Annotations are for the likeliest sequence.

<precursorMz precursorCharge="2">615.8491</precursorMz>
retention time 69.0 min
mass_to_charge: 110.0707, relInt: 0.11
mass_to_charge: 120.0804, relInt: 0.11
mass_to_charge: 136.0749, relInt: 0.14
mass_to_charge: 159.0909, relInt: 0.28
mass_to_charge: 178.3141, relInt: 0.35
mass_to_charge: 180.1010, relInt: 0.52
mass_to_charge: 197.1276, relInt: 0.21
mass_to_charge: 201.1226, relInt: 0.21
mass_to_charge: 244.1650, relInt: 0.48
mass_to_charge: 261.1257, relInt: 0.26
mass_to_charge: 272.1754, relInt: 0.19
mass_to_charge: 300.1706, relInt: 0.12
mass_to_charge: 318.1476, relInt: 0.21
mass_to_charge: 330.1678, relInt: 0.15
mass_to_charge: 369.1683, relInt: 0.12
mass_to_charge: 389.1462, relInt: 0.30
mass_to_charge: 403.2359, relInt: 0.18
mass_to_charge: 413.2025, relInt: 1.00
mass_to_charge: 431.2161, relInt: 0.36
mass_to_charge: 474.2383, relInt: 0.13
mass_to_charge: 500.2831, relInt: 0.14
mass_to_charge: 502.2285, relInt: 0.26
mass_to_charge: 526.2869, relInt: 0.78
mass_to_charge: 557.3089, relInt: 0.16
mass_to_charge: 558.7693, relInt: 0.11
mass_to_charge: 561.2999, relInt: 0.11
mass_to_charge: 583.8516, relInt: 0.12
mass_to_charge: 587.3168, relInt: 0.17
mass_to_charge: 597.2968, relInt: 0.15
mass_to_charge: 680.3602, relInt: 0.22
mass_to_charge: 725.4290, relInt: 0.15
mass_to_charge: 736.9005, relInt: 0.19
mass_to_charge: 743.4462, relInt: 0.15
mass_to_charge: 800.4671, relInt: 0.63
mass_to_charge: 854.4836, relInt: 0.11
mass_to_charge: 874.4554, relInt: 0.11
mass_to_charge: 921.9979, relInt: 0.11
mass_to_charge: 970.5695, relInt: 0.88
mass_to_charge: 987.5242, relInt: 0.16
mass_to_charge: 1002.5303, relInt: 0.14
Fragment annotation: 244.1650 -> y2; 743.4462 -> y7; 800.4671 -> y8; 970.5695 -> y10; 261.1257 -> b2; 318.1476 -> b3; 874.4554 -> b9; 987.5242 -> b10; 197.1276 -> b2-CH4SO; 583.8516 -> prec-CH4SO++; 403.2359 -> int(AFAI); 500.2831 -> int(PAFAI); 120.0804 -> imm(F)
Leading candidate: LM(ox)GIGPAFAIPK (65%) or IM(ox)GIGPAFAIPK (35%)
I/L variants: identical fragment masses.

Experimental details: The study covers Yarrowia lipolytica and Rhodotorula toruloides. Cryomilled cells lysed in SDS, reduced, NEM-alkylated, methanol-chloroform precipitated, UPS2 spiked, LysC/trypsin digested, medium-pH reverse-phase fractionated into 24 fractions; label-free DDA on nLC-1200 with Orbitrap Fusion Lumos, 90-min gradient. Sample conditions: strain: IFO0880; material: cells; method: label-free data-dependent acquisition, Orbitrap Fusion Lumos. Digestion: trypsin. Tandem mass spectra were obtained by HCD.